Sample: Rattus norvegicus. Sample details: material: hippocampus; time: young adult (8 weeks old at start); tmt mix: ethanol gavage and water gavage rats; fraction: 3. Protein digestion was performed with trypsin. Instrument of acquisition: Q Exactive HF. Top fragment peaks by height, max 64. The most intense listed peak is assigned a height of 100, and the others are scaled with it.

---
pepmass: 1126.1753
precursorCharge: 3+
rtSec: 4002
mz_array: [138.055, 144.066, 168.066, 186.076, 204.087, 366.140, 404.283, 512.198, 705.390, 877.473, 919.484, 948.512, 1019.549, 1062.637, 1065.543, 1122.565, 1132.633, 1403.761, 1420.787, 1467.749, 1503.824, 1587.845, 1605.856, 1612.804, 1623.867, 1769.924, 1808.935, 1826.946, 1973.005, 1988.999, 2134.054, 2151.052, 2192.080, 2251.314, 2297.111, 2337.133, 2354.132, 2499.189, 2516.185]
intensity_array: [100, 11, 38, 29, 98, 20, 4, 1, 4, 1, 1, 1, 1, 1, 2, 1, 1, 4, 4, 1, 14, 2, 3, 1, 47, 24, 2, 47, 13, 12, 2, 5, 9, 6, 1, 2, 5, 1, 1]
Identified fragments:
ox HexNAc fragment	138.055
ox HexNAc fragment	144.066
ox HexNAc-2H2O	168.066
ox HexNAc-H2O	186.076
ox HexNAc	204.087
ox HexHexNAc	366.140
b1	404.283
ox HexHexNAcFuc	512.198
b3	705.390
b5	877.473
b6	948.512
b7	1019.549
b8	1132.633
Y0	1420.787
Y1	1623.867
Y1+Fuc	1769.924
Y2	1826.946
Y2+Fuc	1973.005
Y3	1988.999
Y4	2151.052
Leading candidate: [+304.2071]-VWDTAAALNR with an N-glycan of about 1956 Da, composition not settled
Posterior probability: 0.90